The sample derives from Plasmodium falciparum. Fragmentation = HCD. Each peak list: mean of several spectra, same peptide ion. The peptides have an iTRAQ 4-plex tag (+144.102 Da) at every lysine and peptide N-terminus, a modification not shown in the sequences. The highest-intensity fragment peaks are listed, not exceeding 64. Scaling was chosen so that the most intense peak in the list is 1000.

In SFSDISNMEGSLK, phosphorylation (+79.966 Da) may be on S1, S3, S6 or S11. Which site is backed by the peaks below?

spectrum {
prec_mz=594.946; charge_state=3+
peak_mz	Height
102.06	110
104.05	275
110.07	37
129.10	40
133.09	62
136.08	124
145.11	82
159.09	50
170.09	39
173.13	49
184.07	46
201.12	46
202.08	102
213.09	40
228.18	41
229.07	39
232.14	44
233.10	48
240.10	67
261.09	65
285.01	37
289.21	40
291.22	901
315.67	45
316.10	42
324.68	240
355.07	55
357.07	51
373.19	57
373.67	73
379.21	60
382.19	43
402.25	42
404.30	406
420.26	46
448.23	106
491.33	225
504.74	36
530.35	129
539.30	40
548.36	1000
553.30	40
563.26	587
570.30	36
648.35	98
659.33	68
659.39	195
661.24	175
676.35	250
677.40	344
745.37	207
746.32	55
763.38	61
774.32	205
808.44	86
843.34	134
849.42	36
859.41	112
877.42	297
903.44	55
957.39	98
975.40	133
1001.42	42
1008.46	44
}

The site of modification is S3; the peptide is SFS[Phospho]DISNMEGSLK. When tested against b1 at 232.14 and b2 at 379.21, the placement at S3 holds and the placement at S1 does not. S3, not S6, is consistent with b4 at 661.24 and b5 at 774.32. The signal assigned to y3 at 491.33, y4 at 548.36 and y5 at 677.40 is compatible with S3 and not with S11.

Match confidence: firm
Fragment ions:
ion	m/z
y4	548.36
y1	291.22
b4-H3PO4	563.26
y2	404.30
y5	677.40
b7-H3PO4	877.42
M immonium	104.05
b5-H3PO4	676.35
y3	491.33
b5	774.32
y5-H2O	659.39
b4	661.24
b6-H2O	843.34
b7	975.40
y4-H2O	530.35
E immonium	102.06
b3-H3PO4	448.23
int. SN	202.08
b7-H2O	957.39
y6	808.44
intact tag	145.11
int. ME	261.09
b6-H3PO4	763.38
b2	379.21
a5	746.32
int. IS-CO	173.13
int. ME-CO	233.10
int. IS	201.12
int. SN-H2O	184.07
b1	232.14
b8-H3PO4	1008.46
y9-NH3++	553.30